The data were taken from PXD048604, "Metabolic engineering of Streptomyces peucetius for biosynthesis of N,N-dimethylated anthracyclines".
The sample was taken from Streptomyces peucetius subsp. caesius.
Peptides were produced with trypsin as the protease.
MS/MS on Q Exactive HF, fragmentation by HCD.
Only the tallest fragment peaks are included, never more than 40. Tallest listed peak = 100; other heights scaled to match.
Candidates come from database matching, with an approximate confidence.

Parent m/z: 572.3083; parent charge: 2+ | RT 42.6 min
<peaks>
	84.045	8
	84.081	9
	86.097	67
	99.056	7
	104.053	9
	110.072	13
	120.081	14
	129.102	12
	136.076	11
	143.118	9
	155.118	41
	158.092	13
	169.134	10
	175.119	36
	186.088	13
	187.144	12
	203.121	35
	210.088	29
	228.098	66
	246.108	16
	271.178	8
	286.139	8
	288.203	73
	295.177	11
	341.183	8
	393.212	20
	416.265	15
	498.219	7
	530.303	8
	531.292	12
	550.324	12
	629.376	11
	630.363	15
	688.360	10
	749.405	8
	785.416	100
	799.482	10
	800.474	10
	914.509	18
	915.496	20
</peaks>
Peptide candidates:
1. GSTLPN[Deamidated]GIDLR | 95%
Mods: deamidation on N6; Molecular formula: C48H82N14O18; Calculated mass: 1142.5932 Da; Precursor mass error: +7.8 ppm; Matched intensity: 53%; Cleavages seen: 5 of 10; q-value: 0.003; Observed mass: 1142.602 Da; Residues the ladder does not order: G1-T3, N6-D9
Matched peaks:
175.119: y1
288.203: y2
688.360: y6
785.416: y7
393.212: y7^2
246.108: b3
158.092: y1-NH3
271.178: y2-NH3
228.098: b3-H2O
341.183: b4-H2O
286.139: internal N[Deamidated]GI
498.219: internal PN[Deamidated]GID
86.097: immonium L/I